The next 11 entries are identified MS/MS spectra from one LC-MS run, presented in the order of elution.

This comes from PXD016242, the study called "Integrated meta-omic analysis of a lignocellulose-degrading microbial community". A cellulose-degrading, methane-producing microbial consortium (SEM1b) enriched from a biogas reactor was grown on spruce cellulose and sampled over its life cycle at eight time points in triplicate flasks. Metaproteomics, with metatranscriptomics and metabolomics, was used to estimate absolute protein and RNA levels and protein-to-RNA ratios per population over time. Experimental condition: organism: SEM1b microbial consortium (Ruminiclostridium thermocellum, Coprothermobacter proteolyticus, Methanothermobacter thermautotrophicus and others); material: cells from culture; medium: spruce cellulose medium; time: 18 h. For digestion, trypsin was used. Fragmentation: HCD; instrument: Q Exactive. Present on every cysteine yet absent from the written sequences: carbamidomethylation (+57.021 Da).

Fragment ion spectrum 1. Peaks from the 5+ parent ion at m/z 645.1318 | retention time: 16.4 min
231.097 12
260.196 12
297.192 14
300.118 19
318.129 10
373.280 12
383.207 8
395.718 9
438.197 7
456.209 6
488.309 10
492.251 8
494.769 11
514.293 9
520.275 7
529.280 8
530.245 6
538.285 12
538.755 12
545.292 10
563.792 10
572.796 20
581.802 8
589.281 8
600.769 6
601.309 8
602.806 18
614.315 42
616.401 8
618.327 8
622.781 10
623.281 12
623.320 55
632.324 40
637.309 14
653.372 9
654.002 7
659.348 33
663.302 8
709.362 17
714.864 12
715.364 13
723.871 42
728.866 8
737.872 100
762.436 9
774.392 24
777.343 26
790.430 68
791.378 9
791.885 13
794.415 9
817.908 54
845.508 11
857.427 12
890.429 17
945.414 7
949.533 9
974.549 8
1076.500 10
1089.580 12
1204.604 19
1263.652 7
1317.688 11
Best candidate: ATGGRPIHPTSSTPGGISTELDDETQKDLLK, probability 99%
Formula: C136H225N39O51
Explained peaks: {"231.097": "internal TE", "260.196": "y2", "300.118": "internal STE-H2O", "318.129": "internal STE", "373.280": "y3", "395.718": "b8^2", "488.309": "y4", "492.251": "b16^3", "494.769": "b10^2", "529.280": "b11-H2O^2", "538.285": "b11^2", "545.292": "y9^2", "572.796": "b12-H2O^2", "581.802": "b12^2", "602.806": "y10^2", "616.401": "y5", "623.320": "b13-H2O^2", "632.324": "b13^2", "653.372": "b7", "659.348": "y11^2", "709.362": "b15^2", "714.864": "y12-H2O^2", "715.364": "y12-H2O^2 iso1", "723.871": "y12^2", "728.866": "b16-H2O^2", "737.872": "b16^2", "762.436": "a8", "774.392": "y13^2", "790.430": "b8", "794.415": "b17^2", "817.908": "y14^2", "845.508": "y7", "974.549": "y8", "1089.580": "y9", "1204.604": "y10", "1263.652": "b13", "1317.688": "y11"}

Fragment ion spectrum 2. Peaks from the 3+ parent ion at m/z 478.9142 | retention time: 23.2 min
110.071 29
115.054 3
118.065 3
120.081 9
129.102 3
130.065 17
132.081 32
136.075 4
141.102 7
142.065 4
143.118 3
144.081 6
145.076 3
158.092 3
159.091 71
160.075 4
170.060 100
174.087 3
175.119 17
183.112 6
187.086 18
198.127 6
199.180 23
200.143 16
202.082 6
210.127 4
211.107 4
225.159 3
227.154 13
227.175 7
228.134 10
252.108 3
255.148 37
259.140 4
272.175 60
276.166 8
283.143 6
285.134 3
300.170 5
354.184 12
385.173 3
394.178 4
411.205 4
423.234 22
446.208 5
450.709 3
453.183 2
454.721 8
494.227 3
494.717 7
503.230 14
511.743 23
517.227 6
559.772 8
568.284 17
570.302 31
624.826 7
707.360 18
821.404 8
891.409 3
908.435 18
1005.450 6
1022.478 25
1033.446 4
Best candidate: WIINSNHFFTR, probability 99%
Formula: C68H95N19O16
Explained peaks: {"110.071": "imm H", "120.081": "imm F", "158.092": "y1-NH3", "159.091": "imm W", "174.087": "internal NS-CO", "175.119": "y1", "199.180": "internal II-CO", "202.082": "internal NS", "227.175": "internal II", "228.134": "internal IN", "252.108": "internal NH", "259.140": "y2-NH3", "272.175": "a2", "276.166": "y2", "285.134": "internal HF", "300.170": "b2", "354.184": "y5^2", "411.205": "y6^2", "423.234": "y3", "446.208": "y7-NH3^2", "453.183": "internal NSNH", "454.721": "y7^2", "503.230": "y8-NH3^2", "511.743": "y8^2", "559.772": "y9-NH3^2", "568.284": "y9^2", "570.302": "y4", "624.826": "y10^2", "707.360": "y5", "821.404": "y6", "891.409": "y7-NH3", "908.435": "y7", "1005.450": "y8-NH3", "1022.478": "y8"}

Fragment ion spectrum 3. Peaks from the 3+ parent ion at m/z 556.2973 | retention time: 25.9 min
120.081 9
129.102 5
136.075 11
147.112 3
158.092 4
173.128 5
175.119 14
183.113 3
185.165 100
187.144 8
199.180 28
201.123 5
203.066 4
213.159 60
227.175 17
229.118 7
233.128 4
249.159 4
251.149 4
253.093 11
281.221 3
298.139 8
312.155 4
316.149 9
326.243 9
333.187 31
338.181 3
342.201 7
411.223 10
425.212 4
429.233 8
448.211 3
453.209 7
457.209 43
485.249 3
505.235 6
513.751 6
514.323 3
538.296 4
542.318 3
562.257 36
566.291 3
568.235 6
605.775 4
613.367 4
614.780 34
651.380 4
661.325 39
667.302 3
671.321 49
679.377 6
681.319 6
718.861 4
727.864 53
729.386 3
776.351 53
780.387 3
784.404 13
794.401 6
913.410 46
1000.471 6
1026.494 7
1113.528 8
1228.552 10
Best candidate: VLLLDSLHDVGGDASR, probability 99%
Formula: C71H119N21O25
Explained peaks: {"158.092": "y1-NH3", "173.128": "internal SL-CO", "175.119": "y1", "183.113": "internal SL-H2O", "185.165": "a2", "199.180": "internal LL-CO", "201.123": "internal SL", "203.066": "internal DS", "213.159": "b2", "227.175": "internal LL", "229.118": "internal LD", "251.149": "internal LH", "253.093": "internal HD", "298.139": "internal LDS-H2O", "316.149": "internal LDS", "326.243": "b3", "333.187": "y3", "338.181": "internal SLH", "342.201": "internal LLD", "429.233": "internal LLDS", "448.211": "y4", "453.209": "internal DSLH", "457.209": "y9^2", "505.235": "y5", "513.751": "y10^2", "562.257": "y6", "605.775": "y12-H2O^2", "614.780": "y12^2", "661.325": "y7", "671.321": "y13^2", "718.861": "y14-H2O^2", "727.864": "y14^2", "776.351": "y8", "784.404": "y15^2", "913.410": "y9", "1026.494": "y10", "1113.528": "y11", "1228.552": "y12"}

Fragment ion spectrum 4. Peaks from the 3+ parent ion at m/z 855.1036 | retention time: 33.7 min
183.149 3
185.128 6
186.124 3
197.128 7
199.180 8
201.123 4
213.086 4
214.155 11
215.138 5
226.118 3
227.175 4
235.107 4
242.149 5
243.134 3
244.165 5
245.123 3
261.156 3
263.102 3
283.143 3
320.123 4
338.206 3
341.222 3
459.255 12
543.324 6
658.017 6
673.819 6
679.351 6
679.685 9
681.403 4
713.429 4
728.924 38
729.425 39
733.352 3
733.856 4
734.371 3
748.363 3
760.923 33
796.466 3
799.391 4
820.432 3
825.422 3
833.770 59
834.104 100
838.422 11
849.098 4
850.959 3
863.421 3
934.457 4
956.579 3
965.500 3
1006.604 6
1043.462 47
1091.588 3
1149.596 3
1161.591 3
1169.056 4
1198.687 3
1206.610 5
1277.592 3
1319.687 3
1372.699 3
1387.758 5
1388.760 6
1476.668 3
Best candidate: LAVEDRDEDFRFPIM(ox)GIPALSR, probability 90%
Formula: C113H179N31O35S
Explained peaks: {"185.128": "b2", "245.123": "y2-NH3", "543.324": "y5", "673.819": "b11^2", "713.429": "y7", "728.924": "y13-CH4SO^2", "729.425": "y13-CH4SO^2 iso1", "760.923": "y13^2", "796.466": "y8-CH4SO", "799.391": "b7", "833.770": "parent-CH4SO^3", "834.104": "parent-CH4SO^3 iso1", "849.098": "parent-H2O^3", "1006.604": "y10-CH4SO", "1043.462": "b9", "1476.668": "b12-NH3"}

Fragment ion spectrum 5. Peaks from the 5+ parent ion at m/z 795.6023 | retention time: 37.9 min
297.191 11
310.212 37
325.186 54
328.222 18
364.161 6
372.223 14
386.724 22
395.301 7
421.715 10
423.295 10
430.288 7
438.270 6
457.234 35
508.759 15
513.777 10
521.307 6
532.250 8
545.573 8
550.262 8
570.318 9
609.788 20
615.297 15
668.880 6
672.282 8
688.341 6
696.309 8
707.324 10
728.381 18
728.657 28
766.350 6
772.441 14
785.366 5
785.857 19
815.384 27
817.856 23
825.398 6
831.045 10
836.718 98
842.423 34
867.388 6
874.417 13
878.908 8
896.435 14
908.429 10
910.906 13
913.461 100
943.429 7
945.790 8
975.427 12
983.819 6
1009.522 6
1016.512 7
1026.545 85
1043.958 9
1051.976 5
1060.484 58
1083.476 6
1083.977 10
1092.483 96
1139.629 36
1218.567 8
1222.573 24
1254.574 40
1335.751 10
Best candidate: KIDEELNAILLTIPNIPHESVPM(ox)GDSDEDNVEVRR, probability 99%
Formula: C169H277N47O61S
Explained peaks: {"310.212": "internal LLT-H2O", "325.186": "internal IPN", "328.222": "internal LLT", "364.161": "internal PHE", "386.724": "y6^2", "421.715": "b7^2", "430.288": "y3", "438.270": "internal IPNI", "457.234": "b8^2", "508.759": "y8^2", "513.777": "b9^2", "545.573": "y14^3", "550.262": "internal PHESV", "570.318": "b10^2", "609.788": "y10^2", "615.297": "b5", "688.341": "internal PNIPHE", "696.309": "y18^3", "728.381": "b6", "728.657": "y19^3", "766.350": "y20^3", "772.441": "y6", "785.857": "y14-CH4SO^2", "817.856": "y14^2", "825.398": "b7-NH3", "836.718": "y22^3", "842.423": "b7", "867.388": "y15^2", "874.417": "y23^3", "878.908": "y16-CH4SO^2", "896.435": "b8-NH3", "910.906": "y16^2", "913.461": "b8", "943.429": "y17-CH4SO^2", "945.790": "y25^3", "975.427": "y17^2", "1009.522": "b9-NH3", "1016.512": "y8", "1026.545": "b9", "1043.958": "y18^2", "1060.484": "y19-CH4SO^2", "1083.476": "y19-H2O^2", "1083.977": "y19-NH3^2", "1092.483": "y19^2", "1139.629": "b10", "1218.567": "y10", "1222.573": "y22-CH4SO^2", "1254.574": "y22^2", "1335.751": "b12-H2O"}

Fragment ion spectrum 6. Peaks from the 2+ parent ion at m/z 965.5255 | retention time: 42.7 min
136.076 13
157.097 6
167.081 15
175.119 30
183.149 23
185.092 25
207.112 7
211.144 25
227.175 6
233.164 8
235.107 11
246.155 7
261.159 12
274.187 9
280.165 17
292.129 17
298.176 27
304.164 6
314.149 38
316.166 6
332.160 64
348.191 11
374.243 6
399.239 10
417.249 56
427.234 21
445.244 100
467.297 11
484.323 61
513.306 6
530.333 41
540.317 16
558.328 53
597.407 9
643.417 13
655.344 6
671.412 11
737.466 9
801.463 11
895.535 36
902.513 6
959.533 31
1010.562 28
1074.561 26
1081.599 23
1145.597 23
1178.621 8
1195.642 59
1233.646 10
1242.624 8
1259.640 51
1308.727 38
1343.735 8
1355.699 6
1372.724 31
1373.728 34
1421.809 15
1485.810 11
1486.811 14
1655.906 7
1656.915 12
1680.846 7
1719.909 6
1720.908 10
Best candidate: LPSFLINADGTGM(ox)IPIVR, probability 99%
Formula: C87H144N22O25S
Explained peaks: {"157.097": "internal PS-CO", "167.081": "internal PS-H2O", "175.119": "y1", "183.149": "a2", "185.092": "internal PS", "207.112": "internal SF-CO", "211.144": "b2", "227.175": "internal LI", "233.164": "internal FL-CO", "235.107": "internal SF", "261.159": "internal FL", "274.187": "y2", "280.165": "b3-H2O", "298.176": "b3", "314.149": "internal PSF-H2O", "332.160": "internal PSF", "348.191": "internal SFL", "374.243": "internal FLI", "417.249": "a4", "427.234": "b4-H2O", "445.244": "b4", "467.297": "y4-NH3", "484.323": "y4", "530.333": "a5", "540.317": "b5-H2O", "558.328": "b5", "597.407": "y5", "643.417": "a6", "671.412": "b6", "737.466": "y7-CH4SO", "801.463": "y7", "895.535": "y9-CH4SO", "902.513": "y8", "959.533": "y9", "1010.562": "y10-CH4SO", "1074.561": "y10", "1081.599": "y11-CH4SO", "1145.597": "y11", "1195.642": "y12-CH4SO", "1242.624": "y12-NH3", "1259.640": "y12", "1308.727": "y13-CH4SO", "1355.699": "y13-NH3", "1372.724": "y13", "1373.728": "y13 iso1", "1421.809": "y14-CH4SO", "1485.810": "y14", "1486.811": "y14 iso1", "1655.906": "y16-CH4SO", "1656.915": "y16-CH4SO iso1", "1719.909": "y16", "1720.908": "y16 iso1"}

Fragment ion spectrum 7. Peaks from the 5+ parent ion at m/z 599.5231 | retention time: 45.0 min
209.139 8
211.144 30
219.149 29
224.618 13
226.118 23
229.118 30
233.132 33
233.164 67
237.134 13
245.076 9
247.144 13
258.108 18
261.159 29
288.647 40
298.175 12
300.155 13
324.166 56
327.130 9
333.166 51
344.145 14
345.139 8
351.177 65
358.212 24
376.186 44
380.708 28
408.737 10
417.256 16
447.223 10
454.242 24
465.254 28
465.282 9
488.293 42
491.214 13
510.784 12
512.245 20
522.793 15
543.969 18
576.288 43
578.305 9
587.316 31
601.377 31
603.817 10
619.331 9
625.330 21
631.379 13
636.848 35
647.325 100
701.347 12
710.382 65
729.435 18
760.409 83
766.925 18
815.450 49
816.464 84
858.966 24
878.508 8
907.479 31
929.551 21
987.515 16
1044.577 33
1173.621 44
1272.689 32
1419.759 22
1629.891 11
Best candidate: HVNPQAIFIDAASPLFVEDISQIANKR, probability 99%
Formula: C135H213N37O40
Explained peaks: {"209.139": "a2", "211.144": "internal PL", "219.149": "internal FV-CO", "224.618": "b4^2", "226.118": "internal PQ", "229.118": "internal ID", "233.164": "internal IF-CO", "237.134": "b2", "245.076": "internal ED", "247.144": "internal FV", "258.108": "internal DAA", "261.159": "internal IF", "288.647": "b5^2", "298.175": "internal SPL", "300.155": "internal IDA", "324.166": "b6^2", "333.166": "b3-H2O", "344.145": "internal VED", "345.139": "internal DAAS", "351.177": "b3", "358.212": "internal PLF", "376.186": "internal FID", "380.708": "b7^2", "408.737": "y7^2", "417.256": "y3", "447.223": "internal FIDA", "454.242": "b8^2", "465.282": "y8^2", "488.293": "y4", "491.214": "internal FVED", "510.784": "b9^2", "522.793": "y9^2", "543.969": "y14^3", "576.288": "b5", "578.305": "y10-H2O^2", "587.316": "y10^2", "601.377": "y5", "603.817": "b11^2", "619.331": "a6", "636.848": "y11^2", "647.325": "b6", "701.347": "internal PLFVED", "710.382": "y12^2", "729.435": "y6", "760.409": "b7", "766.925": "y13^2", "815.450": "y14^2", "816.464": "y7", "858.966": "y15^2", "907.479": "b8", "929.551": "y8", "987.515": "y18^2", "1044.577": "y9", "1173.621": "y10", "1272.689": "y11", "1419.759": "y12", "1629.891": "y14"}

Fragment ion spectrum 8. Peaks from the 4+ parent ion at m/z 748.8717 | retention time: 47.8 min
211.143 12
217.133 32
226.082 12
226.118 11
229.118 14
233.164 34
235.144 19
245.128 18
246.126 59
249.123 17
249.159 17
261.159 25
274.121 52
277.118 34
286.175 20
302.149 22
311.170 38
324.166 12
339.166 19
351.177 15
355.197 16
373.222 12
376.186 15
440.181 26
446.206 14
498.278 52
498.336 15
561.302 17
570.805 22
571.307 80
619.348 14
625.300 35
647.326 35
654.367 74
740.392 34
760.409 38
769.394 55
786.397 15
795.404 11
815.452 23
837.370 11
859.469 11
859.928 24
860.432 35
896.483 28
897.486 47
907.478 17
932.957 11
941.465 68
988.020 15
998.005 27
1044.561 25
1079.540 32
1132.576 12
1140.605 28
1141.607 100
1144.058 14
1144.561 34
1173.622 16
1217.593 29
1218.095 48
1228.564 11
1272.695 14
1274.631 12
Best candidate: TALCIFEYIYFARPDSYIDGVSVHR, probability 99%
Formula: C138H202N34O39S
Explained peaks: {"286.175": "b3", "324.166": "internal SVH", "440.181": "internal FEY", "446.206": "b4", "498.278": "y4", "654.367": "y6", "769.394": "y7", "786.397": "y14^2", "859.928": "y15^2", "860.432": "y15^2 iso1", "932.957": "y16-NH3^2", "941.465": "y16^2", "998.005": "y17^2", "1079.540": "y18^2", "1132.576": "y10", "1144.058": "y19^2", "1144.561": "y19^2 iso1", "1217.593": "y20^2", "1218.095": "y20^2 iso1"}

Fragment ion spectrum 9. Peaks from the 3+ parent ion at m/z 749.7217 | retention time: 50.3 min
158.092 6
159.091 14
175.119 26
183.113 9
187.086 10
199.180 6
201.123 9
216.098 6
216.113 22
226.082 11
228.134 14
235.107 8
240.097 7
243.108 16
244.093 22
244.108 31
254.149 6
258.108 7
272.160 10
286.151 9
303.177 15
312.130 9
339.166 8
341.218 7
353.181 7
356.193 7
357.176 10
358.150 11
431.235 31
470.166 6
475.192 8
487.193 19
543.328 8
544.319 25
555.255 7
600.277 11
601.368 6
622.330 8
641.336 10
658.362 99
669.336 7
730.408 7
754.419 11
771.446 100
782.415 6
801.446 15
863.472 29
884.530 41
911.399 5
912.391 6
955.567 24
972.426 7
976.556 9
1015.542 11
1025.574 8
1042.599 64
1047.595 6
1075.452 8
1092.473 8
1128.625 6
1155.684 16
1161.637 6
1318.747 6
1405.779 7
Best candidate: GWNEINQSYISAILNLQQR, probability 99%
Formula: C99H155N29O31
Explained peaks: {"158.092": "y1-NH3", "159.091": "imm W", "175.119": "y1", "183.113": "internal IS-H2O", "201.123": "internal IS", "216.098": "internal QS", "216.113": "a2", "226.082": "internal NE-H2O", "228.134": "internal IN", "243.108": "internal NQ", "244.093": "internal NE", "244.108": "b2", "254.149": "internal ISA-H2O", "272.160": "internal ISA", "286.151": "y2-NH3", "303.177": "y2", "339.166": "internal NEI-H2O", "341.218": "internal ILN", "356.193": "internal INQ", "357.176": "internal NEI", "358.150": "b3", "431.235": "y3", "470.166": "b4-NH3", "487.193": "b4", "544.319": "y4", "600.277": "b5", "641.336": "y5-NH3", "658.362": "y5", "754.419": "y6-NH3", "771.446": "y6", "884.530": "y7", "911.399": "b8-H2O", "912.391": "b8-NH3", "955.567": "y8", "1025.574": "y9-NH3", "1042.599": "y9", "1075.452": "b9-NH3", "1092.473": "b9", "1155.684": "y10", "1318.747": "y11", "1405.779": "y12"}

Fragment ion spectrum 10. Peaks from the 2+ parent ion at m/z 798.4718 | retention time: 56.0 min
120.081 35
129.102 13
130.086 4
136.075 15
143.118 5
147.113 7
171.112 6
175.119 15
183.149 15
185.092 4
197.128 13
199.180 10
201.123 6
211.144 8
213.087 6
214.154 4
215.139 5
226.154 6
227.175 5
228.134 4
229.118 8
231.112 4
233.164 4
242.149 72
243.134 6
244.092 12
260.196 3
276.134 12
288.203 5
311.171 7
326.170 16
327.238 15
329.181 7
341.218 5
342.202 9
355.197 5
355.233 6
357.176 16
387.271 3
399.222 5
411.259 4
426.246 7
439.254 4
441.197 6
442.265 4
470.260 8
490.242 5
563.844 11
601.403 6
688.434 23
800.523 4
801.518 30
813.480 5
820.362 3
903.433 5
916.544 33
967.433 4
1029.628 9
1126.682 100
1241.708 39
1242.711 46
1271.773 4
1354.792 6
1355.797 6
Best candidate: AGLIDPISISELVLR, probability 99%
Formula: C72H126N18O22
Explained peaks: {"143.118": "internal GL-CO", "171.112": "internal GL", "175.119": "y1", "183.149": "internal PI-CO", "185.092": "internal DP-CO", "199.180": "internal LI-CO", "201.123": "internal IS", "211.144": "internal PI", "213.087": "internal DP", "214.154": "a3", "215.139": "internal EL-CO", "227.175": "internal LI", "229.118": "internal ID", "242.149": "b3", "243.134": "internal EL", "288.203": "y2", "326.170": "internal IDP", "327.238": "a4", "342.202": "internal LID", "355.233": "b4", "387.271": "y3", "399.222": "internal GLID", "411.259": "internal PISI", "439.254": "internal LIDP", "442.265": "a5", "470.260": "b5", "563.844": "y10^2", "916.544": "y8", "1029.628": "y9", "1126.682": "y10", "1241.708": "y11", "1242.711": "y11 iso1", "1354.792": "y12", "1355.797": "y12 iso1"}

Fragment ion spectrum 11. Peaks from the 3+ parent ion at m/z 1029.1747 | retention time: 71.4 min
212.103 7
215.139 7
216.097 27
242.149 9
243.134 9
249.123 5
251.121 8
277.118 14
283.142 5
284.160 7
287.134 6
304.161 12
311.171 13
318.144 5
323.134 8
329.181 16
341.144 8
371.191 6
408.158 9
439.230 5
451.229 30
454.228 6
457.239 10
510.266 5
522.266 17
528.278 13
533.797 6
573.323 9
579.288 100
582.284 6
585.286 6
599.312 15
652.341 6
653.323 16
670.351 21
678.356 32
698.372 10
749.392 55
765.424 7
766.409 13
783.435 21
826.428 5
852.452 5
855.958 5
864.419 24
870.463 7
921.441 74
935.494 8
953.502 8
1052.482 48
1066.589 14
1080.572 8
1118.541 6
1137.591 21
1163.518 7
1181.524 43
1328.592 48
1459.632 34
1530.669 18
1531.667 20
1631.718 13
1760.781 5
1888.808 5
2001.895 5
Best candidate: NTLQAAALSTILEQTAMFEMGDAVGAFER, probability 99%
Formula: C133H213N35O45S2
Explained peaks: {"215.139": "internal TL", "216.097": "b2", "242.149": "internal LQ", "243.134": "internal LE", "249.123": "internal FE-CO", "277.118": "internal FE", "287.134": "y2-NH3", "304.161": "y2", "311.171": "b3-H2O", "329.181": "b3", "371.191": "internal LEQ", "408.158": "internal MFE", "439.230": "b4-H2O", "451.229": "y3", "457.239": "b4", "510.266": "b5-H2O", "522.266": "y4", "528.278": "b5", "579.288": "y5", "582.284": "b6-NH3", "599.312": "b6", "652.341": "b7-H2O", "653.323": "b7-NH3", "670.351": "b7", "678.356": "y6", "749.392": "y7", "765.424": "b8-H2O", "766.409": "b8-NH3", "783.435": "b8", "852.452": "b9-H2O", "864.419": "y8", "870.463": "b9", "921.441": "y9", "953.502": "b10-H2O", "1052.482": "y10", "1066.589": "b11-H2O", "1163.518": "y11-H2O", "1181.524": "y11", "1328.592": "y12", "1459.632": "y13", "1530.669": "y14", "1531.667": "y14 iso1", "1631.718": "y15", "1888.808": "y17", "2001.895": "y18"}